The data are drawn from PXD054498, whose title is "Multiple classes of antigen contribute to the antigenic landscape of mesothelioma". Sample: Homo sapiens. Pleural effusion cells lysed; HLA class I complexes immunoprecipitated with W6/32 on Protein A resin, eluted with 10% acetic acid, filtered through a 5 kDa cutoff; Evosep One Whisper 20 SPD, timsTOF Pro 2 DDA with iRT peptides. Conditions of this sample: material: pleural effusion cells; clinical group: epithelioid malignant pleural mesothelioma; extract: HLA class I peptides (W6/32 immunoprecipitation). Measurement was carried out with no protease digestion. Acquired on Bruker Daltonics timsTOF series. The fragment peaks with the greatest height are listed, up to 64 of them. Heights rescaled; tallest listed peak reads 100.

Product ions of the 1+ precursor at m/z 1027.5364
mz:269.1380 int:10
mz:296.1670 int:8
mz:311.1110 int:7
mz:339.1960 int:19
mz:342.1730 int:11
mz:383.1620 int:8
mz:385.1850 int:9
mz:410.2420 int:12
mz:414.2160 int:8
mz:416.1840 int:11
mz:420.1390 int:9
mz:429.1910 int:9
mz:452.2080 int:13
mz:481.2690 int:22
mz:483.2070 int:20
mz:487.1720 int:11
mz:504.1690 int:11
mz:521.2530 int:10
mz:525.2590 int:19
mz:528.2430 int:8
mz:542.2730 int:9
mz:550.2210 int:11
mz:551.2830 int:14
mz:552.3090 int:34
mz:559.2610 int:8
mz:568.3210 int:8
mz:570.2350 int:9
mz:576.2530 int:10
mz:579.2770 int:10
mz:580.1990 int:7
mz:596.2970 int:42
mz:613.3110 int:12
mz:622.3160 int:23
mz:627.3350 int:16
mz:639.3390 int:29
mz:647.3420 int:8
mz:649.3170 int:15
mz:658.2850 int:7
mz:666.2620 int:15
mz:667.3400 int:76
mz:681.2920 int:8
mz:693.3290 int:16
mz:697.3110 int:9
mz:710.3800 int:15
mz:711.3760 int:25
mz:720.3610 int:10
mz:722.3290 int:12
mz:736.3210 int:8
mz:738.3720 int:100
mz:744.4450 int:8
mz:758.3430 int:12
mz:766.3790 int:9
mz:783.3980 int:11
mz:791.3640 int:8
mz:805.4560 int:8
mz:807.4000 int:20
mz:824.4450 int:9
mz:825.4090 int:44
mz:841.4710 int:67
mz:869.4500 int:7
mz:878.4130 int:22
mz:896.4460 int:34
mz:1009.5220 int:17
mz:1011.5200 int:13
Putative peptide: GEPLQAAASAL
Conf.: 0.99
Other contenders: none close
Modifications: none
Elemental formula: C44H74N12O16
Error: -5.3 ppm
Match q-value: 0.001
Protein: 40-kDa huntingtin-associated protein (F8A1, P23610)
Residues: 115-125
Organism: Homo sapiens
Neutral mass: 1026.529 Da
Residues whose order the peaks leave open: G1-E2, P3-Q5
Annotation:
m/z 841.4710: y9
m/z 525.2590: b5
m/z 596.2970: b6
m/z 667.3400: b7
m/z 738.3720: b8
m/z 825.4090: b9
m/z 896.4460: b10
m/z 824.4450: y9-NH3
m/z 579.2770: b6-NH3
m/z 649.3170: b7-H2O
m/z 720.3610: b8-H2O
m/z 807.4000: b9-H2O
m/z 878.4130: b10-H2O
m/z 639.3390: a7
m/z 710.3800: a8
m/z 1009.5220: prec-H2O
m/z 339.1960: internal PLQ
m/z 342.1730: internal QAAA
m/z 410.2420: internal PLQA
m/z 481.2690: internal PLQAA
m/z 552.3090: internal PLQAAA